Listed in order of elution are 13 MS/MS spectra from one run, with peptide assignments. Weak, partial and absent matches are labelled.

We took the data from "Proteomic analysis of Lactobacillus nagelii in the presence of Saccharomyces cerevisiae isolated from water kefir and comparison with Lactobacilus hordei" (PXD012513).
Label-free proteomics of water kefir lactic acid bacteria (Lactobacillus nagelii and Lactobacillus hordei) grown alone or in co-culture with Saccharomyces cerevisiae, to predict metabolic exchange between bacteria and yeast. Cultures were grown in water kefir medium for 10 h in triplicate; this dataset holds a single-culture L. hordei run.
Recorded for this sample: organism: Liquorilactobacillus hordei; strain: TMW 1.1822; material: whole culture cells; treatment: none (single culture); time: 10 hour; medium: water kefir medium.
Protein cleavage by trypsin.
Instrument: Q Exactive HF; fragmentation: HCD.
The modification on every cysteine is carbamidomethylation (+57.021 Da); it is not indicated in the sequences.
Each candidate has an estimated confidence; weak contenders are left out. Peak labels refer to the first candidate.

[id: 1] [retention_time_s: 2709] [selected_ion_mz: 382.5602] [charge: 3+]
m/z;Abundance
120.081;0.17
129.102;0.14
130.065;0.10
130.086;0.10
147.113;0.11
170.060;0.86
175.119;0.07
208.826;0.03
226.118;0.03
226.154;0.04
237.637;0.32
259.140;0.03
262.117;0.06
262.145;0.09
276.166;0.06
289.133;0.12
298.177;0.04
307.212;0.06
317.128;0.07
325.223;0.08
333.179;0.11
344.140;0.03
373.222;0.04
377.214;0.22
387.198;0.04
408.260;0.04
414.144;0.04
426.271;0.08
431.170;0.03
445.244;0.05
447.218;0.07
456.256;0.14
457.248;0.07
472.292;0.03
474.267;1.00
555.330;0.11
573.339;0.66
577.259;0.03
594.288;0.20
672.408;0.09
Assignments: y1 (175.119), y2 (276.166), y3 (377.214), y4 (474.267), y4 2+ (237.637), b2 (226.154), b3 (325.223), b4 (426.271), b5 (573.339), b6 (672.408), y2-NH3 (259.140), y4-H2O (456.256), b3-H2O (307.212), b4-H2O (408.260), b5-H2O (555.330), internal PVT (298.177), internal PVTF (445.244), F immonium (120.081)
Call: KPVTFVPTTR
Certainty: 0.99
Runners-up: none found
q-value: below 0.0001 | Protein match: Phosphoglycerate kinase (pgk, A0A3Q8C902)

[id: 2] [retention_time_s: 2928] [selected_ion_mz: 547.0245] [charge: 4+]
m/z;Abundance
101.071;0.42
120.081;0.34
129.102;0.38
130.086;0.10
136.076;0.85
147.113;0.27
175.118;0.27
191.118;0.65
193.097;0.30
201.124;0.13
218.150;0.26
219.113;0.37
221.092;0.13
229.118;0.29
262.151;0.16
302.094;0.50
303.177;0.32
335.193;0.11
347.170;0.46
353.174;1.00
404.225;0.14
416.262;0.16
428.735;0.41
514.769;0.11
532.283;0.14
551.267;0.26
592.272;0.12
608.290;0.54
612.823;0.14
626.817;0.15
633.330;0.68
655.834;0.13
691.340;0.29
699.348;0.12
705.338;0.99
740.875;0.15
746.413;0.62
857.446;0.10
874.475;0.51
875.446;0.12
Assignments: y1 (147.113), y3 (335.193), y5 (551.267), y6 (608.290), y7 (705.338), y7 2+ (353.174), b5 (592.272), b6 (691.340), b11 2+ (626.817), b13 2+ (740.875), y1-H2O (129.102), y1-NH3 (130.086), Y immonium (136.076)
Call: VPHEEVNKYGVIDPGSETSK
Certainty: 0.90
Runners-up: none found
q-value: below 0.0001 | Protein match: UTP--glucose-1-phosphate uridylyltransferase (BSQ49_08840, A0A3Q8CXX7)
Another precursor seems to contribute: AFQLTQTQR [z=2] - y1 (175.118), b2 (219.113), y2 (303.177), b3 (347.170), y3 (404.225), y4 (532.283), y5 (633.330), y6 (746.413), y7 (874.475)

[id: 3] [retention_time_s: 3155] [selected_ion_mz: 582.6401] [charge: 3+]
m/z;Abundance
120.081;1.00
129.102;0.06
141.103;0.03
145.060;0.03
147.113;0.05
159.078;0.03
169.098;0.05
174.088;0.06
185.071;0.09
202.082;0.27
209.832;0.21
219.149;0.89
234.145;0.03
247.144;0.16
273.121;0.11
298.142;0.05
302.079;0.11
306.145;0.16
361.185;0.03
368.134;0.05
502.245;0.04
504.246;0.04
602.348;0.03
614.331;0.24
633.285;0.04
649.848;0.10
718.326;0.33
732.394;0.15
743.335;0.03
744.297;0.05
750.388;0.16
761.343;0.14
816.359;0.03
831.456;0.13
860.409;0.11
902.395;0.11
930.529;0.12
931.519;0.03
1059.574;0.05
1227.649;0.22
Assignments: y1 (147.113), y6 (732.394), y7 (831.456), y8 (930.529), y9 (1059.574), y11 (1227.649), y11 2+ (614.331), y12 2+ (649.848), y14 2+ (750.388), b2 (247.144), y1-H2O (129.102), a2 (219.149), internal AP-CO (141.103), internal AP (169.098), internal SN-CO (174.088), internal SN (202.082), internal SNA (273.121), internal PAE (298.142), F immonium (120.081)
Call: FVSNAPAEVVAQEKEK
Certainty: 0.99
Runners-up: none found
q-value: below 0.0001 | Protein match: Valine--tRNA ligase (valS, A0A3Q8CCW3)

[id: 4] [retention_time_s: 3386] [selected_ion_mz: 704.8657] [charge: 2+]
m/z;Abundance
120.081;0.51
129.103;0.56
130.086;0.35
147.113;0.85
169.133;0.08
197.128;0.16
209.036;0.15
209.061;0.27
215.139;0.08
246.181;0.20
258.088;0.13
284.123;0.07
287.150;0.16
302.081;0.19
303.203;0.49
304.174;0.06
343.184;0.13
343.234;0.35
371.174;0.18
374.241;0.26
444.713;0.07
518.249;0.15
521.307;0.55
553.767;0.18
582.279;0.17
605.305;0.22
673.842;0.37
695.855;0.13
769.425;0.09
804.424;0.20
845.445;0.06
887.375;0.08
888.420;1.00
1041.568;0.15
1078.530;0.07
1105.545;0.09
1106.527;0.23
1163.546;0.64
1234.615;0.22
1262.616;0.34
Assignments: y1 (147.113), y2 (246.181), y3 (303.203), y4 (374.241), y5 (521.307), y8 (804.424), y11 (1105.545), b2 (304.174), b5 (605.305), b8 (888.420), b8 2+ (444.713), b9 2+ (518.249), b10 (1106.527), b10 2+ (553.767), b11 (1163.546), b11 2+ (582.279), b12 (1262.616), y1-H2O (129.103), y1-NH3 (130.086), b2-NH3 (287.150), a10 (1078.530), a12 (1234.615), precursor-H2O 2+ (695.855), internal PAD (284.123), F immonium (120.081)
Call: FRETAPADFAGVK
Certainty: 0.99
Runners-up: none found
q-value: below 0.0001 | Protein match: Phosphoglucomutase (BSQ49_03095, A0A3Q8C8Z5)

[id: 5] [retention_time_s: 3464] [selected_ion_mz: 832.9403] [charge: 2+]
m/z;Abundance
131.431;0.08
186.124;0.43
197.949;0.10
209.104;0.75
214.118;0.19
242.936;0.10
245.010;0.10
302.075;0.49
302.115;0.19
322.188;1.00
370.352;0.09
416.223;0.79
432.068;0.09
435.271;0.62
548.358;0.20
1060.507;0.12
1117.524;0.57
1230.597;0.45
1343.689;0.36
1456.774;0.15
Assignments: y4 (416.223), y12 (1060.507), y13 (1117.524), y14 (1230.597), y15 (1343.689), y16 (1456.774), b2 (209.104), b3 (322.188), b4 (435.271), b5 (548.358)
Call: AHIIIGGGTGSIGDPSGR
Certainty: 0.90
Runners-up: none found
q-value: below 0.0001 | Protein match: Tyrosine--tRNA ligase (tyrS, A0A3S6QMR2)

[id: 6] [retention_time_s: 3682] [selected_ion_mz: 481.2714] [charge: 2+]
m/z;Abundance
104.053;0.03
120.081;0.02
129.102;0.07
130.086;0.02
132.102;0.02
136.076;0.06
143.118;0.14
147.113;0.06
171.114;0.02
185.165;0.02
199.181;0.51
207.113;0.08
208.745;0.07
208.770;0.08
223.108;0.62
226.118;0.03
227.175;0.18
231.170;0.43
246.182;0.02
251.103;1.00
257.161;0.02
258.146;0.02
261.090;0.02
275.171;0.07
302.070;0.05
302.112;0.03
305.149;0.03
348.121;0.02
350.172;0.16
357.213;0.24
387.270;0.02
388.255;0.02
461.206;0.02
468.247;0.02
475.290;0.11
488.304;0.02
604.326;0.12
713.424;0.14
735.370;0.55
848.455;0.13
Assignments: y1 (147.113), y2 (275.171), y3 (388.255), y4 (475.290), y5 (604.326), y6 (735.370), y7 (848.455), b2 (227.175), y1-H2O (129.102), y1-NH3 (130.086), y2-H2O (257.161), y2-NH3 (258.146), a2 (199.181), internal MES (348.121), internal LMES (461.206), M immonium (104.053)
Call: LLMESLQK
Certainty: 0.99
Runners-up: none found
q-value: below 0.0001 | Protein match: Aspartyl/glutamyl-tRNA(Asn/Gln) amidotransferase subunit B (gatB, A0A3Q8CX12)

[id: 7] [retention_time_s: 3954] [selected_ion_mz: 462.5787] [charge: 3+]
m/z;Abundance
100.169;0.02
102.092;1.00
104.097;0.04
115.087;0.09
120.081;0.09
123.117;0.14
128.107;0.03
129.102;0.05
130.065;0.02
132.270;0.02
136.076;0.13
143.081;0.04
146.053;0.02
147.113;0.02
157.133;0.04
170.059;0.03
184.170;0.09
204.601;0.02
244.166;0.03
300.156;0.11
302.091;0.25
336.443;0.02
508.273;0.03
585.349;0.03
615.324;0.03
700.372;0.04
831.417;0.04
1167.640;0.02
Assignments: y1 (147.113), y2 (244.166), y5 (585.349), y6 (700.372), y7 (831.417), y9 2+ (508.273), b2 (143.081), y1-H2O (129.102), a2 (115.087)
Call: AALDALMDQGRPK
Certainty: 0.90
Runners-up: none found
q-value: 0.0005 | Protein match: Bifunctional protein PyrR (pyrR, A0A3S6QN68)

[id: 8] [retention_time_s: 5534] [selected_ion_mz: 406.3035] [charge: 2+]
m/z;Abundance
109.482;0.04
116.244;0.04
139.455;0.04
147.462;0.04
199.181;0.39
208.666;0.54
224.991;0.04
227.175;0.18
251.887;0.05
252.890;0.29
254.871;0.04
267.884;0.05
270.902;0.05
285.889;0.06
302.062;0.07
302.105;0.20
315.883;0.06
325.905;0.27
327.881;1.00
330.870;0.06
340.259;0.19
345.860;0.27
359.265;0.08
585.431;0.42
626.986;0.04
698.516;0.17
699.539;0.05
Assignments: y3 (359.265), y5 (585.431), y6 (698.516), b2 (227.175), b3 (340.259), a2 (199.181)
Call: IILILVK
Certainty: 0.75
Runners-up: LIILLVK (0.15)

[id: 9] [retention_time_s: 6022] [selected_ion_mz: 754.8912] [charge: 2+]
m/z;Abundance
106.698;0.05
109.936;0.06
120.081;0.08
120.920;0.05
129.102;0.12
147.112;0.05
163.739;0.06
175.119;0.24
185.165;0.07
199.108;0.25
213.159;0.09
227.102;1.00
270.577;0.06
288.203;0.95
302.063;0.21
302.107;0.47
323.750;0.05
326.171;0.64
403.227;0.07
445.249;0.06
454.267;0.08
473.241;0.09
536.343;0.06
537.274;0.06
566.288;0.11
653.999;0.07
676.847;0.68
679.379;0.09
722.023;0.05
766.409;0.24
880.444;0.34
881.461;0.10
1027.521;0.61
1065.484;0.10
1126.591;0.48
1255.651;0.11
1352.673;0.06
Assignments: y1 (175.119), y2 (288.203), y3 (403.227), y4 (566.288), y5 (679.379), y6 (766.409), y7 (880.444), y8 (1027.521), y9 (1126.591), y11 (1352.673), y11 2+ (676.847), a2 (129.102), internal PE-CO (199.108), internal PE (227.102), internal VPE (326.171), internal PEVF (473.241), F immonium (120.081)
Call: GVPEVFNSIYDIR
Certainty: 0.99
Runners-up: none found
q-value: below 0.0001 | Protein match: Oleate hydratase (BSQ49_10480, A0A3Q8CAQ5)

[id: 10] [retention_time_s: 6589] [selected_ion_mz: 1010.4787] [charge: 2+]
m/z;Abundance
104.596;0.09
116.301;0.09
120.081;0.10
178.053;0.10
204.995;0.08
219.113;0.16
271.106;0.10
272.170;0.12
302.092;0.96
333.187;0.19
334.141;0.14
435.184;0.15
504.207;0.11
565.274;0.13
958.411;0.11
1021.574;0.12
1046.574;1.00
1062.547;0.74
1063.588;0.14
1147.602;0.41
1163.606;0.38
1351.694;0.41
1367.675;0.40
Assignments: y3 (333.187), y5 (565.274), y10 (1046.574), y11 (1147.602), y13 (1351.694), b2 (219.113), b3 (334.141), b4 (435.184), b5-H2O (504.207), F immonium (120.081)
Call: AFDTSM(ox)GFTPLTGLTMGTR
Certainty: 0.85
Runners-up: none found
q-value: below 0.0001 | Protein match: Acetate kinase (ackA, A0A3S6QMF0)

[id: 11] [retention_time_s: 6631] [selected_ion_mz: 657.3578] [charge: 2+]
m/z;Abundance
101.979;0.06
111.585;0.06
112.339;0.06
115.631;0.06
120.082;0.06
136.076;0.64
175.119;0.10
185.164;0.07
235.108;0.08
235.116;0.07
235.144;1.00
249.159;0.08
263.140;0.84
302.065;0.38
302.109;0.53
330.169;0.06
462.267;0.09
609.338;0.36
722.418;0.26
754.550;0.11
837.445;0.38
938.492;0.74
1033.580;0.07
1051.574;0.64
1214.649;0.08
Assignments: y1 (175.119), y4 (462.267), y5 (609.338), y6 (722.418), y7 (837.445), y8 (938.492), y9 (1051.574), y10 (1214.649), b2 (263.140), y9-H2O (1033.580), a2 (235.144), internal FS (235.108), internal LTD (330.169), F immonium (120.082), Y immonium (136.076)
Call: VYLTDIFSSIR
Certainty: 0.99
Runners-up: none found
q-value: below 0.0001 | Protein match: UDP-N-acetylmuramate--L-alanine ligase (murC, A0A3S6QPZ9)

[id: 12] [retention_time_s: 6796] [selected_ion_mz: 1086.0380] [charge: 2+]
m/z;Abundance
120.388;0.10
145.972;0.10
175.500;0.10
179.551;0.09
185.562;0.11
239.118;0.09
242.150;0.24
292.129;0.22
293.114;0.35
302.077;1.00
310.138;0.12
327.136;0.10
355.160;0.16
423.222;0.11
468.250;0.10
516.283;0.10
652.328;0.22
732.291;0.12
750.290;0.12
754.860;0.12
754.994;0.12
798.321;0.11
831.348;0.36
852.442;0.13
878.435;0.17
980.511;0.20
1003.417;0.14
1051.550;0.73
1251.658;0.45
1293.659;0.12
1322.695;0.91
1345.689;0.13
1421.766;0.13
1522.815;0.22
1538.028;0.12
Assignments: y6 (652.328), y8 (852.442), y9 (980.511), y10 (1051.550), y12 (1251.658), y13 (1322.695), y14 (1421.766), y15 (1522.815), b7 (750.290), b7-H2O (732.291), b8-H2O (831.348), b10-H2O (1003.417)
Call: EFEDGATVATVAQSISM(ox)SLAK
Certainty: 0.90
Runners-up: none found
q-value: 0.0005 | Protein match: Threonine--tRNA ligase (thrS, A0A3Q8C9X4)

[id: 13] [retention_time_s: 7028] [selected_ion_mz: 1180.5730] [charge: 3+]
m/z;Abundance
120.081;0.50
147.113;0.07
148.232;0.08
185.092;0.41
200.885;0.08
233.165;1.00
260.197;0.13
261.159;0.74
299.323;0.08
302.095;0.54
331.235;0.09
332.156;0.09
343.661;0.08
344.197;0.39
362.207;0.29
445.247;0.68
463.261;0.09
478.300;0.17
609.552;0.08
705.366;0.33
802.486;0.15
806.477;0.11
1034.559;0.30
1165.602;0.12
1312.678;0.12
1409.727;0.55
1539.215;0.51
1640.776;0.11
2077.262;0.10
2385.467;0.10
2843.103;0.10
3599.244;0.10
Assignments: y1 (147.113), y2 (260.197), y3 (331.235), y4 (478.300), y7 (806.477), y9 (1034.559), y10 (1165.602), y11 (1312.678), y12 (1409.727), y12 2+ (705.366), y26 2+ (1539.215), b2 (261.159), b3 (362.207), b4 (463.261), b28 2+ (1640.776), b3-H2O (344.197), b4-H2O (445.247), a2 (233.165), F immonium (120.081)
Call: IFTTPVEETYFKSDELDDPFMNNSQIFALK
Certainty: 0.90
Runners-up: none found
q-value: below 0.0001 | Protein match: Phosphoribosylaminoimidazole-succinocarboxamide synthase (purC, A0A3Q8C907)